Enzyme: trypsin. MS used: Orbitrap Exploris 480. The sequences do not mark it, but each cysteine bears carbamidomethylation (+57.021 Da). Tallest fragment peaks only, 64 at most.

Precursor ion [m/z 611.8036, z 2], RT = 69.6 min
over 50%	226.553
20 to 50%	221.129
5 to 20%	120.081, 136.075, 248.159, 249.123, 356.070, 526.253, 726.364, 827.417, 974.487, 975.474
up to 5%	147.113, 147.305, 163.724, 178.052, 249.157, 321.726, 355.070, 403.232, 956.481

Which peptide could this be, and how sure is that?
TFFTSIYDTK, probability 0.99

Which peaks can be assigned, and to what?
a2: 221.129
immonium F: 120.081
b2: 249.123
y8: 974.487
y7: 827.417
y2: 248.159
y4: 526.253
y6: 726.364
immonium Y: 136.075
y1: 147.113
y8-H2O: 956.481

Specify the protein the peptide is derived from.
DUF3352 domain-containing protein (Ferpe_0978, H9UC45), residues 360 to 369.

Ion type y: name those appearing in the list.
y1, y2, y4, y6, y7 and y8.

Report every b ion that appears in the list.
b2.

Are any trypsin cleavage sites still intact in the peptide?
No, none.